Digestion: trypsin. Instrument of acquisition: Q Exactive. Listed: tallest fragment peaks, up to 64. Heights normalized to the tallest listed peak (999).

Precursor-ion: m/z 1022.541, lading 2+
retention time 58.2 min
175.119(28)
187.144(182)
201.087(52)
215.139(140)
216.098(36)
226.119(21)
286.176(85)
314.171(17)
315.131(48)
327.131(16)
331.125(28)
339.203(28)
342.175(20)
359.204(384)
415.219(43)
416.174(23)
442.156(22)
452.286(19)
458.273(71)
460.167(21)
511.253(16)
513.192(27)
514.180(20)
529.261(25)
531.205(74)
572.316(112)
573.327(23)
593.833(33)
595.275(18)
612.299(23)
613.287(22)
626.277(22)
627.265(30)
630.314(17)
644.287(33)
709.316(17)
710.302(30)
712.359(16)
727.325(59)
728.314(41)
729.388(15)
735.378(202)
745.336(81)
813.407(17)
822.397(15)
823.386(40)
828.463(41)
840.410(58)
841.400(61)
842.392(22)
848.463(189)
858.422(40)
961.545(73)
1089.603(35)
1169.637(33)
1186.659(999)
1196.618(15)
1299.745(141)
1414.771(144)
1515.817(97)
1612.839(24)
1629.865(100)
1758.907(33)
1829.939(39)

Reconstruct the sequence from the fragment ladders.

With m/z 1022.541 and charge 2+, the precursor has a neutral mass of 2043.067 Da.

y series, read from the C-terminus, beginning at water plus a proton (19.018):
y1 175.119: +156.101 = R
y3 359.204: +184.085 = a gap that fits P + S (order open)
y4 458.273: +99.069 = V
y5 572.316: +114.043 = N
y6 735.378: +163.062 = Y
y7 848.463: +113.085 = L/I
y8 961.545: +113.082 = L/I
y9 1089.603: +128.058 = Q
y10 1186.659: +97.056 = P
y11 1299.745: +113.086 = L/I
y12 1414.771: +115.026 = D
y13 1515.817: +101.046 = T
y14 1629.865: +114.048 = N
y15 1758.907: +129.042 = E
y16 1829.939: +71.032 = A
From the last y ion to the intact peptide (MH+): 214.14 = a gap that fits L/I + T (order open)

Take a proton (1.007) as the start and read the b series from the N-terminus:
b2 215.139: +214.132 = a gap that fits L/I + T (order open)
b3 286.176: +71.037 = A
b4 415.219: +129.043 = E
b5 529.261: +114.042 = N
b6 630.314: +101.053 = T
b7 745.336: +115.022 = D
b8 858.422: +113.086 = L/I
b 1196.618: +338.196 = a gap of unknown composition

From these steps alone: (214.132 Da)AENTDLPQLLYNV(184.085 Da)R. Any L could be I.

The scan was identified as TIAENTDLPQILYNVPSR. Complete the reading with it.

214.132 Da is TI, whose residues add up to 214.132.
184.085 Da is PS, whose residues add up to 184.085.
Calculated mass 2043.064 Da; observed 2043.067 Da.

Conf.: 0.99
Assigned peaks: y1+ = 175.119, y3+ = 359.204, y4+ = 458.273, y5+ = 572.316, y6+ = 735.378, y7+ = 848.463, y8+ = 961.545, y9+ = 1089.603, y10+ = 1186.659, y10++ = 593.833, y11+ = 1299.745, y12+ = 1414.771, y13+ = 1515.817, y14+ = 1629.865, y15+ = 1758.907, y16+ = 1829.939, b2+ = 215.139, b3+ = 286.176, b4+ = 415.219, b5+ = 529.261, b6+ = 630.314, b7+ = 745.336, b8+ = 858.422, b11+ = 1196.618, y3-NH3+ = 342.175, y10-NH3+ = 1169.637, y14-NH3+ = 1612.839, b5-H2O+ = 511.253, b6-H2O+ = 612.299, b6-NH3+ = 613.287, b7-H2O+ = 727.325, b7-NH3+ = 728.314, b8-H2O+ = 840.410, b8-NH3+ = 841.400, a2+ = 187.144, int AE = 201.087, int NT = 216.098, int PQ = 226.119, int IAE = 314.171, int AEN = 315.131, int NTD = 331.125, int LPQ = 339.203, int AENT = 416.174, int LPQI = 452.286, int ENTD = 460.167, int PQILYN = 729.388, y5+ iso1 = 573.327, b8-NH3+ iso1 = 842.392